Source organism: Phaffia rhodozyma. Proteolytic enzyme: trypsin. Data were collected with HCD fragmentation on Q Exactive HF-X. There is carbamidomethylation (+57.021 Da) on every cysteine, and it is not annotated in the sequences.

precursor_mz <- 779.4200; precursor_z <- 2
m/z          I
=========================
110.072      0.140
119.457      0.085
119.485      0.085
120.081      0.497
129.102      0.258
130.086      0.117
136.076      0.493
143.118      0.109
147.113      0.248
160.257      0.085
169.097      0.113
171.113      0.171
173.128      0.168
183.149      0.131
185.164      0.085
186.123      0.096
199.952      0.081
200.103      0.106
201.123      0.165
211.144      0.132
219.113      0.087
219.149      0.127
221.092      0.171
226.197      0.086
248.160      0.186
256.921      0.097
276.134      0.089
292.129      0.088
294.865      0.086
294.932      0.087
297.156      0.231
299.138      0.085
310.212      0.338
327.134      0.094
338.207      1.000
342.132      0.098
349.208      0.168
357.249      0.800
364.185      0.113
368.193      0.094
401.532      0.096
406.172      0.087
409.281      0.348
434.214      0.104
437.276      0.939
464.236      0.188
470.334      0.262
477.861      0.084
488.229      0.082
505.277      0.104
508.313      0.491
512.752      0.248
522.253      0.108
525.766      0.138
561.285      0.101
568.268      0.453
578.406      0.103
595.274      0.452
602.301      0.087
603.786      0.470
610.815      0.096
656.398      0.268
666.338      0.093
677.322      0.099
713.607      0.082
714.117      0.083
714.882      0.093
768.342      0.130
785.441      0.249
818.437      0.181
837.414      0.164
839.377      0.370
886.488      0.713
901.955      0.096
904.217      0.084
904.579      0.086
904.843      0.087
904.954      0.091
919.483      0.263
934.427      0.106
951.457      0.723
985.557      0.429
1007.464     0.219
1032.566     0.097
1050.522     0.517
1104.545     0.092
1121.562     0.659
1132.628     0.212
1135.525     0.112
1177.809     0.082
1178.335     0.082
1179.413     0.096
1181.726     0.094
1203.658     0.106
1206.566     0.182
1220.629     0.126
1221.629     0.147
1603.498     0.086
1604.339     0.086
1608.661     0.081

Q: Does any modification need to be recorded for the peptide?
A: Yes, it bears cyclisation to pyroglutamate on the N-terminus and a diglycine remnant of ubiquitin on K8.

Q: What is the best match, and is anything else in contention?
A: [Gln->pyro-Glu]-QLIVAVNK[GG]MDTTK, probability 99%

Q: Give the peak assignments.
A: 129.102 y1-H2O+, 130.086 y1-NH3+, 147.113 y1+, 248.160 y2+, 310.212 a3+, 338.207 b3+, 349.208 y3+, 409.281 a4+, 437.276 b4+, 464.236 y4+, 488.229 int(NK[GG]M), 508.313 b5+, 525.766 y8++, 561.285 y9++, 595.274 y5+, 602.301 y10-NH3++, 610.815 y10++, 837.414 y6+, 934.427 y7-NH3+, 951.457 y7+, 1050.522 y8+, 1121.562 y9+, 1220.629 y10+, 1221.629 y10+ isotope
Likely co-fragmented peptide: YGANPHQAPAQAFVTEGELPIK (3+), giving 221.092 b2+, 292.129 b3+, 357.249 y3+, 406.172 b4+, 470.334 y4+, 656.398 y6+, 768.342 b7+, 785.441 y7+, 839.377 b8+, 886.488 y8+, 985.557 y9+, 1007.464 b10+, 1132.628 y10+, 1135.525 b11+, 1203.658 y11+, 1206.566 b12+